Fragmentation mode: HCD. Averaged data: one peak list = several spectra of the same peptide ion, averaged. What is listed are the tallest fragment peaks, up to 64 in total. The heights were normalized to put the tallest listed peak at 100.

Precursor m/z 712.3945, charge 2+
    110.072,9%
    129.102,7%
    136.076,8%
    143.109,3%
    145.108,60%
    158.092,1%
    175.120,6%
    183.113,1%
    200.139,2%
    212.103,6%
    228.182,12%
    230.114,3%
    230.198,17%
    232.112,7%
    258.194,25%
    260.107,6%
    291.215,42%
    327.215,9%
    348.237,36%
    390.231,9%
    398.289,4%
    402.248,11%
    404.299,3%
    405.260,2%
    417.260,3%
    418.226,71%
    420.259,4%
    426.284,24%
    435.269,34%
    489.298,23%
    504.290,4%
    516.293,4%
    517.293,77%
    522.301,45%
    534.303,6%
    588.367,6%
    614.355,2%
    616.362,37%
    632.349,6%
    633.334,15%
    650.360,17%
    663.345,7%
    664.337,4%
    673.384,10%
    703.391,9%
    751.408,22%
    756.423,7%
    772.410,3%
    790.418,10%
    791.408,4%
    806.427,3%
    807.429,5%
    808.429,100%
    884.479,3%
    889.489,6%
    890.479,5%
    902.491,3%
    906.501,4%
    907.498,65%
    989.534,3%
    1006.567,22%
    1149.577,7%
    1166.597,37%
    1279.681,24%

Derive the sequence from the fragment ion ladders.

At charge 2+, a precursor m/z of 712.3945 gives a neutral mass of 1422.774 Da.

y ions in order from the C-terminus, measured from water plus a proton (19.018):
y1 291.215: +272.197 = K(+144.10)
y2 348.237: +57.022 = G
y3 435.269: +87.032 = S
y4 522.301: +87.032 = S
y5 650.360: +128.059 = Q
y6 751.408: +101.048 = T
y7 808.429: +57.021 = G
y8 907.498: +99.069 = V
y9 1006.567: +99.069 = V
y(n) 1166.597: +160.030 = a gap (could be C + G, in either order)
Step from the final y ion to the whole peptide (MH+): 257.18 = L/I with the terminal +144.10

From the N-terminus, the b series, with one proton (1.007) as its origin:
b1 258.194: +257.187 = L/I with the terminal +144.10
b(n) 418.226: +160.032 = a gap (could be C + G, in either order)
b(n) 517.293: +99.067 = V
b(n) 616.362: +99.069 = V
b(n) 673.384: +57.022 = G
b(n) 902.491: +229.107 = a gap (could be Q + T, in either order)

Reading, N- to C-terminus: (itraq4)-L[160.032 Da]VVGTQSSGK(itraq4) (unresolved stretches are given as masses). Each L may be isoleucine.

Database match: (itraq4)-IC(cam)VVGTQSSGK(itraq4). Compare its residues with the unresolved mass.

160.032 Da is C(cam), whose residues add up to 160.031.
The whole peptide comes to 1422.774 Da, against 1422.774 measured.

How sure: confident, 99%
Ions assigned: 145.108 tag ion, 212.103 internal TQ-H2O, 230.114 internal TQ, 230.198 a_1, 232.112 internal C(cam)V-CO, 258.194 b_1, 260.107 internal C(cam)V, 291.215 y_1, 348.237 y_2, 390.231 a_2, 417.260 y_3-H2O, 418.226 b_2, 435.269 y_3, 489.298 a_3, 504.290 y_4-H2O, 517.293 b_3, 522.301 y_4, 588.367 a_4, 616.362 b_4, 632.349 y_5-H2O, 633.334 y_5-NH3, 650.360 y_5, 673.384 b_5, 703.391 precursor-H2O++, 751.408 y_6, 756.423 b_6-H2O, 790.418 y_7-H2O, 791.408 y_7-NH3, 808.429 y_7, 884.479 b_7-H2O, 889.489 y_8-H2O, 890.479 y_8-NH3, 902.491 b_7, 907.498 y_8, 1006.567 y_9, 1149.577 y_10-NH3, 1166.597 y_10